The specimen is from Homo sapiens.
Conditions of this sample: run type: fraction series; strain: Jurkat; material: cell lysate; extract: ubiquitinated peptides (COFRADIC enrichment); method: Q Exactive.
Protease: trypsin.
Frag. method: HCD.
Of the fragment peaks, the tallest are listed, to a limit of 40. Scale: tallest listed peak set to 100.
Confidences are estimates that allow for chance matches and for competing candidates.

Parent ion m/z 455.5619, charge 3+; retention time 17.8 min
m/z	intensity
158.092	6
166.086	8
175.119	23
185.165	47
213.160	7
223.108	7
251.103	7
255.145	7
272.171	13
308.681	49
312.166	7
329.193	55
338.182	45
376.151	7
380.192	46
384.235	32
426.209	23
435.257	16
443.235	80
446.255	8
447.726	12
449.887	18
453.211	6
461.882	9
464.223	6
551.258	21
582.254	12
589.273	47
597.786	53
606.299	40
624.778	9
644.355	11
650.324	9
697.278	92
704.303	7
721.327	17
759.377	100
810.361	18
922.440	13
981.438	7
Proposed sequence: (ac)-KGRPYDYNGPR (near certain, 99%)
Formula: C60H89N19O18; Theoretical neutral mass: 1363.6633 Da; Precursor mass error: +0.4 ppm; Intensity explained: 62%; Backbone bonds with an ion: 8 of 10; Protein: Protein disulfide-isomerase A4 (PDIA4, P13667); Precursor neutral mass: 1363.664 Da; Order not shown by the fragments: G2-R3, P4-Y5
Fragment matches:
158.092 → y1-NH3
175.119 → y1
255.145 → y2-NH3
272.171 → y2
312.166 → y3-NH3
329.193 → y3
376.151 → int PYD
380.192 → b6^2+
384.235 → b3
426.209 → y4-NH3
443.235 → y4
449.887 → precursor-NH3^3+
453.211 → b7-NH3^2+
589.273 → y5-NH3
597.786 → y10^2+
606.299 → y5
644.355 → b5
704.303 → y6-NH3
721.327 → y6
759.377 → b6
922.440 → b7
981.438 → y8